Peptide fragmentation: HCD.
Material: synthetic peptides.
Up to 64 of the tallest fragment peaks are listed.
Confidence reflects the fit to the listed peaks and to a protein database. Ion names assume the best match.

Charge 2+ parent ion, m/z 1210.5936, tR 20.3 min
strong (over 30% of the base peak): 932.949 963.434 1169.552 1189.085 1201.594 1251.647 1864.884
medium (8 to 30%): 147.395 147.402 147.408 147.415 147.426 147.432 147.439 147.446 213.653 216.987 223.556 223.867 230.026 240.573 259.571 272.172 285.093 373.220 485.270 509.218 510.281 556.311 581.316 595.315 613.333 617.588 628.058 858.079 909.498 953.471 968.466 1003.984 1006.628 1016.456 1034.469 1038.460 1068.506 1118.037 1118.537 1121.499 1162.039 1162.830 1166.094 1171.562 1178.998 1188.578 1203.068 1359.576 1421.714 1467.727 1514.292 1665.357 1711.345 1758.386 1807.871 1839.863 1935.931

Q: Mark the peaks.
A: y2 = 272.172, y3 = 373.220, b5 = 485.270, y4 = 510.281, b6 = 556.311, y5 = 581.316, b7-H2O = 595.315, b7 = 613.333, y9 = 909.498, y20++ = 932.949, b11 = 953.471, y21++ = 968.466, y22++ = 1003.984, y23++ = 1068.506, y24++ = 1118.037, y24++ 13C = 1118.537, b13 = 1169.552, p-H2O++ = 1201.594, y13 = 1251.647, y15 = 1467.727, y19 = 1807.871, b21 = 1839.863, y20 = 1864.884, y21 = 1935.931

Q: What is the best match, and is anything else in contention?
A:
  GKVEAAGPGGESEPTGSGGTLAHTPR [very high]

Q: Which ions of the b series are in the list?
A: b5, b6, b7, b11, b13 and b21.

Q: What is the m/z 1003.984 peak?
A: mz=1003.984; ion=y22++; description=the last 22 residues (AAGPGGESEPTGSGGTLAHTPR), charge 2+

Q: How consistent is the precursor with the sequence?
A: Calculated m/z: 1210.5937; error: -0.1 ppm.